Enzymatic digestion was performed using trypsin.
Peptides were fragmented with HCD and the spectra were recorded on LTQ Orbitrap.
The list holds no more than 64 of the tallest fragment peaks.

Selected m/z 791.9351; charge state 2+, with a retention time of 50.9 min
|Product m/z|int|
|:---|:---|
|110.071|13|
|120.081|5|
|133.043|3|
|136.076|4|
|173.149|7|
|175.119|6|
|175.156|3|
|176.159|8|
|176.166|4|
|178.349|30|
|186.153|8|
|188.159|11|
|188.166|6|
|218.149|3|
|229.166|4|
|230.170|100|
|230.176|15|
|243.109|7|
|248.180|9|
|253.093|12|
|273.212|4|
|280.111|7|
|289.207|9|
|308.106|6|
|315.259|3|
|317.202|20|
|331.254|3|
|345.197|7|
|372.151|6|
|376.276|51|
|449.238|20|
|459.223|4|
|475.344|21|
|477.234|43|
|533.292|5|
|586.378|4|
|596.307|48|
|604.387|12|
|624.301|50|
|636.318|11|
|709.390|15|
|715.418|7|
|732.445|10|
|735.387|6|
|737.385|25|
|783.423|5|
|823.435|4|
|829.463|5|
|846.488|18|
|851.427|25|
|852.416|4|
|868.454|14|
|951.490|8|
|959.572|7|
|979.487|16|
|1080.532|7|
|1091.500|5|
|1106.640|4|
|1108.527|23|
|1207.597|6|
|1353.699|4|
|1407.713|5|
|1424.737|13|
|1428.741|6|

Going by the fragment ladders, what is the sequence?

Precursor m/z 791.9351, charge 2+, neutral mass 1581.856 Da.

Here is the y series, read from the C-terminus and starting from water plus a proton (19.018):
y1 376.276: +357.258 = K(+229.16)
y2 475.344: +99.068 = V
y3 604.387: +129.043 = E
y4 732.445: +128.058 = Q
y5 846.488: +114.043 = N
y6 959.572: +113.084 = L/I
y7 1106.640: +147.068 = F
MH+ exceeds the last y ion by 476.22, corresponding to a mass that would fit C(+57.02) + S, after taking off the terminal +229.16

Starting from a proton (1.007), the b series reads from the N-terminus:
b1 317.202: +316.195 = S with the terminal +229.16
b2 477.234: +160.032 = C(+57.02)
b3 624.301: +147.067 = F
b4 737.385: +113.084 = L/I
b5 851.427: +114.042 = N
b6 979.487: +128.060 = Q
b7 1108.527: +129.040 = E
b8 1207.597: +99.070 = V
Gap between the last b ion and the whole peptide (MH+, less water): 357.26 = K(+229.16)

The matching peptide is [TMT6plex]-SC[Carbamidomethyl]FINQEVK[TMT6plex]; 1581.859 Da is its calculated mass. Caveat: nothing in these steps tells L from I.

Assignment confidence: 0.99
What each peak is: 230.170 [tag ion]; 376.276 [y1]; 624.301 [b3]; 596.307 [a3]; 477.234 [b2]; 851.427 [b5]; 737.385 [b4]; 1108.527 [b7]; 475.344 [y2]; 317.202 [b1]; 449.238 [a2]; 846.488 [y5]; 979.487 [b6]; 709.390 [a4]; 604.387 [y3]; 732.445 [y4]; 289.207 [a1]; 951.490 [a6]; 243.109 [int NQ]; 959.572 [y6]; 280.111 [int C[Carbamidomethyl]F-CO]; 715.418 [y4-NH3]; 1080.532 [a7]; 1207.597 [b8]; 308.106 [int C[Carbamidomethyl]F]; 372.151 [int NQE]; 120.081 [imm. F]; 829.463 [y5-NH3]; 1091.500 [b7-NH3]; 783.423 [parent-NH3^2]; 586.378 [y3-H2O]; 1106.640 [y7]; 459.223 [b2-H2O]; 823.435 [a5]; 133.043 [imm. C(cam)]